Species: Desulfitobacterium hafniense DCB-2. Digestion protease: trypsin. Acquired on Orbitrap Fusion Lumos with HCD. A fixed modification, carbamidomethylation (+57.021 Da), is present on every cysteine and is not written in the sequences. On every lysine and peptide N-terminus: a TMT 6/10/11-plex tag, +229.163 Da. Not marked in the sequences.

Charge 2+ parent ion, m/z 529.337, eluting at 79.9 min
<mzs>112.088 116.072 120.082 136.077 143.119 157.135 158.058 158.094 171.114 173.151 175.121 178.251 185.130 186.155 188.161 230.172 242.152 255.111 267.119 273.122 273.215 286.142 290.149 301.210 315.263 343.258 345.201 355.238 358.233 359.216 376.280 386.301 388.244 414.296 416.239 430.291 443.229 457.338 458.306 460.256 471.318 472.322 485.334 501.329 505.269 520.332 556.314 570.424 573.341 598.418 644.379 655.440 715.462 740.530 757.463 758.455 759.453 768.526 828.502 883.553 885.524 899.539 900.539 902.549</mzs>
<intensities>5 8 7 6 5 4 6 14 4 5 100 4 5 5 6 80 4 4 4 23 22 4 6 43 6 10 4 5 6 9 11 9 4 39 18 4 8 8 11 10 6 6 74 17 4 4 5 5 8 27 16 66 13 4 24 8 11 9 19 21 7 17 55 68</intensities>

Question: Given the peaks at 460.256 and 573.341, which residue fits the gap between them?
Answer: Peak-to-peak difference 113.085; matches leucine or isoleucine (L/I), residue mass 113.084.

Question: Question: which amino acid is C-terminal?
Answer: Arginine [R].

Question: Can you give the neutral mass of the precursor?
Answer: A neutral mass of 1056.659 Da follows from (m/z − 1.00728) × 2.

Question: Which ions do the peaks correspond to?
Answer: [(175.121, "y1+"), (290.149, "y2+"), (460.256, "y4+"), (573.341, "y5+"), (644.379, "y6+"), (757.463, "y7+"), (301.210, "b1+"), (414.296, "b2+"), (485.334, "b3+"), (598.418, "b4+"), (655.440, "b5+"), (768.526, "b6+"), (883.553, "b7+"), (158.094, "y1-NH3+"), (273.122, "y2-NH3+"), (443.229, "y4-NH3+"), (556.314, "y5-NH3+"), (273.215, "a1+"), (386.301, "a2+"), (457.338, "a3+"), (570.424, "a4+"), (740.530, "a6+"), (520.332, "p-H2O++"), (143.119, "int IG-CO"), (157.135, "int LA-CO"), (171.114, "int IG"), (185.130, "int LA"), (242.152, "int AIG"), (286.142, "int GID"), (355.238, "int LAIG"), (112.088, "imm R-NH3"), (230.172, "cleaved tag")]

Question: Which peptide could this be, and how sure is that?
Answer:
  ALAIGIDR 0.99

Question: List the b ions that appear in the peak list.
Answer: b1, b2, b3, b4, b5, b6 and b7.